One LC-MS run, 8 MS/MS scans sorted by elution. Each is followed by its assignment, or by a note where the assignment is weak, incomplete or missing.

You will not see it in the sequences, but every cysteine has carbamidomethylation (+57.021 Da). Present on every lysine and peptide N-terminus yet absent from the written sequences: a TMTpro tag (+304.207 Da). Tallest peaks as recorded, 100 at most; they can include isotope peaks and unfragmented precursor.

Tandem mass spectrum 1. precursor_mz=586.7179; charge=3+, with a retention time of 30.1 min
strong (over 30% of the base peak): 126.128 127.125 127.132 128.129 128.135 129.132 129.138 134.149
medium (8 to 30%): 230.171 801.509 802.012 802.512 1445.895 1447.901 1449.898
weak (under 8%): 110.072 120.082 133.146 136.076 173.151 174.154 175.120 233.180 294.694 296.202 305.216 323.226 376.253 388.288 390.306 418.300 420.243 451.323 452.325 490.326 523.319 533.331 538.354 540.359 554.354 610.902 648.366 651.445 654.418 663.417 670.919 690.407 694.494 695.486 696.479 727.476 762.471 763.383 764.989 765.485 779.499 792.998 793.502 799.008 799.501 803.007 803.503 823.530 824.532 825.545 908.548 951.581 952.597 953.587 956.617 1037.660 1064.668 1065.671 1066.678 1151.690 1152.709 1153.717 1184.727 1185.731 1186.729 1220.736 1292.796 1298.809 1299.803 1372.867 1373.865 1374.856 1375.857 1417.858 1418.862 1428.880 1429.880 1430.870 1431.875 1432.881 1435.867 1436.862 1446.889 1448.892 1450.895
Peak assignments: 451.323 (y1) | 538.354 (y2) | 651.445 (y3) | 779.499 (y4) | 908.548 (y5) | 670.919 (y6++) | 418.300 (b1) | 490.326 (b3++) | 554.354 (b4++) | 610.902 (b5++) | 654.418 (b6++) | 762.471 (y4-NH3) | 390.306 (a1) | 305.216 (intact tag) | 126.128 (reporter) | 127.125 (reporter) | 127.132 (reporter) | 128.129 (reporter) | 128.135 (reporter) | 129.132 (reporter) | 129.138 (reporter) | 133.146 (reporter) | 134.149 (reporter) | 452.325 (y1 isotope)
Rank 1: LKEQLSK (0.90)

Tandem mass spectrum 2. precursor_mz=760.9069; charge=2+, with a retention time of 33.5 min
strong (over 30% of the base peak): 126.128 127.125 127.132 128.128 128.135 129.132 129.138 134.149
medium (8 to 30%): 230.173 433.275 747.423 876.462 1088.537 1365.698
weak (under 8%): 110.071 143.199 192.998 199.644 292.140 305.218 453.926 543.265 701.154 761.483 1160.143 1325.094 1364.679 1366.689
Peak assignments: 747.423 (y6) | 876.462 (y7) | 1088.537 (y9) | 433.275 (b1) | 126.128 (reporter) | 127.125 (reporter) | 127.132 (reporter) | 128.128 (reporter) | 128.135 (reporter) | 129.132 (reporter) | 129.138 (reporter) | 134.149 (reporter)
Rank 1: QPDEPSFQIR (0.65); none of these (0.35)

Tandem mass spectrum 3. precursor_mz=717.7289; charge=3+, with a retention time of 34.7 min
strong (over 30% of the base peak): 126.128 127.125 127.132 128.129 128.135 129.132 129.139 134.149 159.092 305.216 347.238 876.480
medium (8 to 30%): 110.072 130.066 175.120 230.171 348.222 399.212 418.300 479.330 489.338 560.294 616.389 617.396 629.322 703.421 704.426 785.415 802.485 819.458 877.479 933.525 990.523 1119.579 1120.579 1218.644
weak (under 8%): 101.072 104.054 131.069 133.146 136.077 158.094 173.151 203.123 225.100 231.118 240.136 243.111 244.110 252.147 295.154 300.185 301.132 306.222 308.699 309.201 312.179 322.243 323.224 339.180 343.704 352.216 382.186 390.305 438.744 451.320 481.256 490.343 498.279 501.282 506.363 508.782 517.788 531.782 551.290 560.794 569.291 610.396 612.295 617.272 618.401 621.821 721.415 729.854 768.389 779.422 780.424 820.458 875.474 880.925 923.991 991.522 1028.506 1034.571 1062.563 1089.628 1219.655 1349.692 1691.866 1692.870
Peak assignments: no ion series assigned
Rank 1: not identified

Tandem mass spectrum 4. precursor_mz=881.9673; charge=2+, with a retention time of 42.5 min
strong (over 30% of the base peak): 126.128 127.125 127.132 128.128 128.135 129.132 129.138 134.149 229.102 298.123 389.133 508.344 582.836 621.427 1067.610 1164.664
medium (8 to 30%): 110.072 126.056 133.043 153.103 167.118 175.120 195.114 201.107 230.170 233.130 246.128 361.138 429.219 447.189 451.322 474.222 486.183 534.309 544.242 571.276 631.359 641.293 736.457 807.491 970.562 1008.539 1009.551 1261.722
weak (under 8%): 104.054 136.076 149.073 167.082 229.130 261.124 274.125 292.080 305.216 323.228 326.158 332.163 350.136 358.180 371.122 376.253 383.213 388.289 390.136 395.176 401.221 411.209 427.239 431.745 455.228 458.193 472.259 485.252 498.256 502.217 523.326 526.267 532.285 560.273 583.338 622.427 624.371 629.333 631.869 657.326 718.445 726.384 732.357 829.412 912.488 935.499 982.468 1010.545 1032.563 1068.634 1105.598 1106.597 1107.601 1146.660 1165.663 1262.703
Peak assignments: no ion series assigned
Rank 1: no confident match

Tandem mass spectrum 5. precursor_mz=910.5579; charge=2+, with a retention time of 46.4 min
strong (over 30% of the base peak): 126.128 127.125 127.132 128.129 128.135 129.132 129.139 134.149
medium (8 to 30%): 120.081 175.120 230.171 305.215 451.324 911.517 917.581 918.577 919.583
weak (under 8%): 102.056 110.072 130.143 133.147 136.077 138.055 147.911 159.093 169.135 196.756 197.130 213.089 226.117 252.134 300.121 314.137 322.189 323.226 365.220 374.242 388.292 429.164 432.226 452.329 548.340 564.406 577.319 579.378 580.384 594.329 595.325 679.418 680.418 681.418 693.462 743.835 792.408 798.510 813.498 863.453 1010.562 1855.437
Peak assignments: no ion series assigned
Rank 1: not identified

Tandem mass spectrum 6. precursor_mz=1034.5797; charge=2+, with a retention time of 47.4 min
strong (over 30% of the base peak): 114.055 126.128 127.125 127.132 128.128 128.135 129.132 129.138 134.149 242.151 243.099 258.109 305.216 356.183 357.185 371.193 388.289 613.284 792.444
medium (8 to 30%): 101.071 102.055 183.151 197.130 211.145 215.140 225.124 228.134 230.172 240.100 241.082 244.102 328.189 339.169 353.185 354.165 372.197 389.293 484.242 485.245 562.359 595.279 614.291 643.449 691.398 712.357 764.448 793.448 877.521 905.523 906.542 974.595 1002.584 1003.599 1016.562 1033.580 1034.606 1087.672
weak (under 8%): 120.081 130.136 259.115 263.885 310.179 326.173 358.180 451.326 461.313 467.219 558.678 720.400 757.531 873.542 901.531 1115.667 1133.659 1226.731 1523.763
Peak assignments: no ion series assigned
Rank 1: no reliable match

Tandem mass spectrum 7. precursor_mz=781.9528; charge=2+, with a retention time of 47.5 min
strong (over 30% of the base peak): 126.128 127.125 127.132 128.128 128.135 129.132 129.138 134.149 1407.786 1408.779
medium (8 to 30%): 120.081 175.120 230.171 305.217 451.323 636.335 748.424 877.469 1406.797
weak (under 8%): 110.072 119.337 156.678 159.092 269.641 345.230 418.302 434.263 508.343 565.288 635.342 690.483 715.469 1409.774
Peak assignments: 175.120 (y1) | 345.230 (y3) | 434.263 (b1) | 565.288 (b2) | 636.335 (b3) | 877.469 (b5) | 305.217 (intact tag) | 126.128 (reporter) | 127.125 (reporter) | 127.132 (reporter) | 128.128 (reporter) | 128.135 (reporter) | 129.132 (reporter) | 129.138 (reporter) | 134.149 (reporter)
Rank 1: EMALQLVEVAR (0.80); none of these (0.20)

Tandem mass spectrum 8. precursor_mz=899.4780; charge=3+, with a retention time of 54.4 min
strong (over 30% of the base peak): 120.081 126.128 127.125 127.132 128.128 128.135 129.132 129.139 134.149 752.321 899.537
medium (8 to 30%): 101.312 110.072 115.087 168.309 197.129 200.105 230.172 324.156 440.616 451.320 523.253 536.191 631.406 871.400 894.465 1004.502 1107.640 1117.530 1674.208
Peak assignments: no ion series assigned
Rank 1: no peptide assigned

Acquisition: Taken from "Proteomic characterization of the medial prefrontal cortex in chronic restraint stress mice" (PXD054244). organism=Mus musculus. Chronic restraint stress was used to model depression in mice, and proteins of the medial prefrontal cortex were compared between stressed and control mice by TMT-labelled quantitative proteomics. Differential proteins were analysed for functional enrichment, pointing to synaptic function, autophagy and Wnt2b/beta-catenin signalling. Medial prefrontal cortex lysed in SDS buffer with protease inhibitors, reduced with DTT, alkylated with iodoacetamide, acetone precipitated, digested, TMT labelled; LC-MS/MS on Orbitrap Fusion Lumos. The proteins had been digested by trypsin. These spectra were measured on Orbitrap Fusion Lumos.